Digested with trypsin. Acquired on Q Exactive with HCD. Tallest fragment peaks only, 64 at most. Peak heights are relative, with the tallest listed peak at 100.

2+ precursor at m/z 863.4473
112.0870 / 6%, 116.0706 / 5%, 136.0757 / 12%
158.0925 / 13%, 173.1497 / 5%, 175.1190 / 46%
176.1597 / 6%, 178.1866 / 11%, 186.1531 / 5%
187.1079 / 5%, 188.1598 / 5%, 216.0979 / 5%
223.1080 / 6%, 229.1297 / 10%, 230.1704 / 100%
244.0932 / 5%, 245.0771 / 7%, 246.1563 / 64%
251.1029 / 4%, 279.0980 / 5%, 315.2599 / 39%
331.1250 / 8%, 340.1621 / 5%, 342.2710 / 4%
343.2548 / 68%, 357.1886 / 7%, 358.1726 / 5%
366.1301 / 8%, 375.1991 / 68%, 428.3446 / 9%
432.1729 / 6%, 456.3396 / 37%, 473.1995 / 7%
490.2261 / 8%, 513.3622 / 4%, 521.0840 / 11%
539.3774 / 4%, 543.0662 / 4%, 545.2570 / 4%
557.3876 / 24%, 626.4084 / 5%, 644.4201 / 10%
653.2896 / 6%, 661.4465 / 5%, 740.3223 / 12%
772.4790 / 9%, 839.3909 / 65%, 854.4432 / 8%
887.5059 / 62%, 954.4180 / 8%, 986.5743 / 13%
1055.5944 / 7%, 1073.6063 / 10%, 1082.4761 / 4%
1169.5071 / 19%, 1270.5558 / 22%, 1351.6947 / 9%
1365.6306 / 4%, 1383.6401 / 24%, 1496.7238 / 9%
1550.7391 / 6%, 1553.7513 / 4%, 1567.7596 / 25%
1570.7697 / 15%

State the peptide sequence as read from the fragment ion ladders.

The precursor appears at m/z 863.4473 with charge 2+; its neutral mass is 1724.880 Da.

y series (read from the C-terminus; start 19.018, water plus a proton):
y1 175.1190: +156.1012 = R
y2 246.1563: +71.0373 = A
y3 375.1991: +129.0428 = E
y4 490.2261: +115.0270 = D
y5 653.2896: +163.0635 = Y
y6 740.3223: +87.0327 = S
y7 839.3909: +99.0686 = V
y8 954.4180: +115.0271 = D
y9 1082.4761: +128.0581 = Q
y10 1169.5071: +87.0310 = S
y11 1270.5558: +101.0487 = T
y12 1383.6401: +113.0843 = L/I
MH+ - last y ion: 342.25 = L/I with the terminal +229.16

Beginning at a proton (1.007), read the b ions from the N-terminus:
b1 343.2548: +342.2475 = L/I with the terminal +229.16
b2 456.3396: +113.0848 = L/I
b3 557.3876: +101.0480 = T
b4 644.4201: +87.0325 = S
b5 772.4790: +128.0589 = Q
b6 887.5059: +115.0269 = D
b7 986.5743: +99.0684 = V
b8 1073.6063: +87.0320 = S
b10 1351.6947: +278.0884 = possibly D + Y, or M + M(+15.99)
Between the last b ion and the whole peptide (MH+ - H2O): 356.18 = a gap that this step does not resolve

Peptide matched to the spectrum: (tmt)-LLTSQDVSYDEAR, computed mass 1724.878 Da. Telling L from I takes more than these masses.

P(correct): 99%
Peak annotations: 175.12 -> y1, 246.16 -> y2, 375.20 -> y3, 490.23 -> y4, 653.29 -> y5, 740.32 -> y6, 839.39 -> y7, 954.42 -> y8, 1082.48 -> y9, 1169.51 -> y10, 1270.56 -> y11, 1383.64 -> y12, 343.25 -> b1, 456.34 -> b2, 557.39 -> b3, 644.42 -> b4, 772.48 -> b5, 887.51 -> b6, 986.57 -> b7, 1073.61 -> b8, 1351.69 -> b10, 158.09 -> y1-NH3, 229.13 -> y2-NH3, 357.19 -> y3-H2O, 358.17 -> y3-NH3, 473.20 -> y4-NH3, 1365.63 -> y12-H2O, 539.38 -> b3-H2O, 626.41 -> b4-H2O, 1055.59 -> b8-H2O, 315.26 -> a1, 428.34 -> a2, 854.44 -> prec-H2O^2, 187.11 -> VS internal, 216.10 -> SQ internal, 223.11 -> SY-CO internal, 244.09 -> QD internal, 245.08 -> DE internal, 251.10 -> SY internal, 279.10 -> YD internal, 331.13 -> SQD internal, 366.13 -> SYD internal, 432.17 -> TSQD internal, 112.09 -> Imm-R-NH3, 136.08 -> Imm-Y, 230.17 -> cleaved tag